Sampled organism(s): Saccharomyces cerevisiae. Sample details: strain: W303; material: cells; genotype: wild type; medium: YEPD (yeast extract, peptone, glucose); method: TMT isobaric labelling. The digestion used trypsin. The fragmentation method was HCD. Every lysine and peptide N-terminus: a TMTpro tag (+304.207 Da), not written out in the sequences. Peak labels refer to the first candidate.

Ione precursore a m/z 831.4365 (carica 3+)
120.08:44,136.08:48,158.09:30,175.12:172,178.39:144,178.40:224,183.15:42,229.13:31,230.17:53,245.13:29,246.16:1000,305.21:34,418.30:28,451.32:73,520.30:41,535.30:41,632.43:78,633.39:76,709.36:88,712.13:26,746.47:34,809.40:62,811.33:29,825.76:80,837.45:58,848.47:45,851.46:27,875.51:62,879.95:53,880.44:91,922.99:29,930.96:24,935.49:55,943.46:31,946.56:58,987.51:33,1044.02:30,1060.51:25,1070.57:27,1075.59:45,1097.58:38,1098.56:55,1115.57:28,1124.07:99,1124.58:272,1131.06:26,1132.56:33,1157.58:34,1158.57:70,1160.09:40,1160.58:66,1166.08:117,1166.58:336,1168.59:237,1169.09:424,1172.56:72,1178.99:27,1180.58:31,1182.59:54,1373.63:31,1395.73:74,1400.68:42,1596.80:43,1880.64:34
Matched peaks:
y1: 175.12
y2: 246.16
y7: 848.47
y8: 935.49
y9: 1098.56
y12: 1395.73
y14²⁺: 809.40
y18²⁺: 1044.02
b2: 520.30
b3: 633.39
b4: 746.47
b5: 875.51
b6: 946.56
b7: 1097.58
y1-NH3: 158.09
y2-NH3: 229.13
precursor-NH3³⁺: 825.76
imm. F: 120.08
imm. Y: 136.08
tag ion: 305.21
Hits: {"TNLLEAEPSIYSNLFLDAR with a sodium ion in place of a proton (+21.982 Da); the site is not settled": "90%"}
Protein's organism: Saccharomyces cerevisiae